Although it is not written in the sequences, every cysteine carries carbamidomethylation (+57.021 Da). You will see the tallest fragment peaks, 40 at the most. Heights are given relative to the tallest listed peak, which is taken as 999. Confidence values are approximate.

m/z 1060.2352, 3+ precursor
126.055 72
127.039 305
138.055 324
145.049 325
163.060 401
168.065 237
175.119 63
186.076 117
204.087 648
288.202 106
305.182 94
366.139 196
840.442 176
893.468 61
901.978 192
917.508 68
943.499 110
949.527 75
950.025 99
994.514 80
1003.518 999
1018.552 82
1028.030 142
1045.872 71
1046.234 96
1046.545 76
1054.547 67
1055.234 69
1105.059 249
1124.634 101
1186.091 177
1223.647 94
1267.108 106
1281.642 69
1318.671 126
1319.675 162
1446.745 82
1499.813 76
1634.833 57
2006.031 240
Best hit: VLTLSERPLDFLDLERPPTTPQNEEIR - low, 60%
Fragment assignments:
840.442  y14^2+
1028.030  y17^2+
288.202  y2
1124.634  b10
950.025  b16^2+ M+1
1499.813  b13
949.527  b16^2+
1281.642  y11
1054.547  parent-17^3+
175.119  y1
Likely also present: EIGWTDVGGWTGQGGSILGTK, charge 2, m/z 1060.03; its peaks: y3 305.182, y10 917.508, y11 1018.552, y14 1318.671

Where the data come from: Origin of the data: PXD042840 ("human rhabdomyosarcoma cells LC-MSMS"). Sample: Homo sapiens. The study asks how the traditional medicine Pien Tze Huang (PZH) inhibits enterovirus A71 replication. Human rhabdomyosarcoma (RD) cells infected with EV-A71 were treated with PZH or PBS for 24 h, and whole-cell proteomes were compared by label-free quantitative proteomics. Sample conditions: run type: blank. The protease used was trypsin. Fragmentation: HCD; instrument: Q Exactive HF.